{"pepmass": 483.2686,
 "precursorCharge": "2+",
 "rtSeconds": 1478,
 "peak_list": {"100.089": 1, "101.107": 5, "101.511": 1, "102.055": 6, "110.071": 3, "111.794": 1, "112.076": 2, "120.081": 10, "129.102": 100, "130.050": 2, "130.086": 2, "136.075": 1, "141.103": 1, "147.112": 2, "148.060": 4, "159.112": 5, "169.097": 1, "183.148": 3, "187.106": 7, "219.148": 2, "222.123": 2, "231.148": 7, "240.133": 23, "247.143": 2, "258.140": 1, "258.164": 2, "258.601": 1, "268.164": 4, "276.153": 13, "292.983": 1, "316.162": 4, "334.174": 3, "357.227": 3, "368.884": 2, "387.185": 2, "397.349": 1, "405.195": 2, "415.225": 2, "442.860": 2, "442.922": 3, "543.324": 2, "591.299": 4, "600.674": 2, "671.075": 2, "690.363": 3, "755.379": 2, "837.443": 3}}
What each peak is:
* 148.060 = y1 +E
* 276.153 = y2 +K
* 405.195 = y3 +E
* 591.299 = y5 +SV
* 690.363 = y6 +V
* 837.443 = y7 +F
* 130.050 = y1-H2O
* 258.140 = y2-H2O
* 387.185 = y3-H2O
* 258.164 = b2-H2O
* 357.227 = b3-H2O
* 543.324 = b5-H2O
* 101.107 = a1
* 316.162 = int FVS-H2O
* 334.174 = int FVS
* 102.055 = E immonium
* 120.081 = F immonium
Match: KFVSVEKE - firm, 99%
Modified residues: none; Elemental formula: C44H72N10O14; Monoisotopic mass: 964.5229 Da; Precursor error: -0.3 ppm; Measured neutral mass: 964.523 Da

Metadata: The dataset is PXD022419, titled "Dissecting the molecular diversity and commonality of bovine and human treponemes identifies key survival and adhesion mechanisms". The protease used was trypsin. The instrument in this experiment was Q Exactive.